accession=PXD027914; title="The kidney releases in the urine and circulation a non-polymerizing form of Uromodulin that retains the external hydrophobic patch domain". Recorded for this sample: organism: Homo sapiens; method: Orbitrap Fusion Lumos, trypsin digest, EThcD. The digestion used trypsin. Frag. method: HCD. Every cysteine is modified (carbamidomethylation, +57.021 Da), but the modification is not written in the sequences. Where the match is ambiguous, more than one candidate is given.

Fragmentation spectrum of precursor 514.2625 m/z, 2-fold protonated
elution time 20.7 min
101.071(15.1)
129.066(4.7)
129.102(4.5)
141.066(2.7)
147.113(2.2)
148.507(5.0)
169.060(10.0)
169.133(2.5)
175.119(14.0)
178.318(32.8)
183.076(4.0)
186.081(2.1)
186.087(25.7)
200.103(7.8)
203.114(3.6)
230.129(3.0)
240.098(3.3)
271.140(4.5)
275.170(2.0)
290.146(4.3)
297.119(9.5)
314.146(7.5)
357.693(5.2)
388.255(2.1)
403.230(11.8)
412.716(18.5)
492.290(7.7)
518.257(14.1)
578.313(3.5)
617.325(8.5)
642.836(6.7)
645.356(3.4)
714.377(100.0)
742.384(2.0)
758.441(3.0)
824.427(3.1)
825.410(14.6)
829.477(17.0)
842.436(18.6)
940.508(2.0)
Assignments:
  101.071 imm Q
  169.060 b2-NH3+
  175.119 y1+
  186.087 b2+
  290.146 y2+
  297.119 b3-NH3+
  314.146 b3+
  357.693 y6++
  403.230 y3+
  412.716 y7-H2O++
  518.257 y4+
  617.325 y5+
  714.377 y6+
  824.427 y7-H2O+
  825.410 y7-NH3+
  842.436 y7+
Top candidate: GQQPVDIDR (almost certain)
Calculated mass: 1026.5094 Da | Intensity explained: 68% | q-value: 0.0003